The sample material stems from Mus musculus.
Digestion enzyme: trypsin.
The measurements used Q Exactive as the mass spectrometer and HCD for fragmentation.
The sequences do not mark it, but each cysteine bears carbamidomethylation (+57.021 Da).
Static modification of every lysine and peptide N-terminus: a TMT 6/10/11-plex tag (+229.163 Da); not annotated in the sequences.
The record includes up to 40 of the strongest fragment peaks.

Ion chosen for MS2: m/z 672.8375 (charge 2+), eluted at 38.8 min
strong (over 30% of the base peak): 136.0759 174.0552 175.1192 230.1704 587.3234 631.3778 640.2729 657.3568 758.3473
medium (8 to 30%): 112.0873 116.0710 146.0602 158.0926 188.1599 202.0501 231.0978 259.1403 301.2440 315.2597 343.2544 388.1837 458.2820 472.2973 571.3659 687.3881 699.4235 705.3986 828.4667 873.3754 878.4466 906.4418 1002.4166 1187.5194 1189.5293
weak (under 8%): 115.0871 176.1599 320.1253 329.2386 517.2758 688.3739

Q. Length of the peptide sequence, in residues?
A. Its length is 8 residues.

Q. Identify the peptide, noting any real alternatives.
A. {"LEDTW[+31.9898]YTR": 0.90}

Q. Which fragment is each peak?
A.
immonium R-NH3	112.0873
immonium Y	136.0759
y1-NH3	158.0926
y1	175.1192
cleaved tag	230.1704
y2-NH3	259.1403
a1	315.2597
internal-TW[+31.9898]	320.1253
b1	343.2544
b2	472.2973
b3	587.3234
y4-NH3	640.2729
b4	688.3739
y5	758.3473
y6	873.3754
a5	878.4466
b5	906.4418
y7	1002.4166

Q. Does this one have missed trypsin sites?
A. The peptide contains none.

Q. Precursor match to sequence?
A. Against the calculated m/z of 672.8353, the error is +3.3 ppm.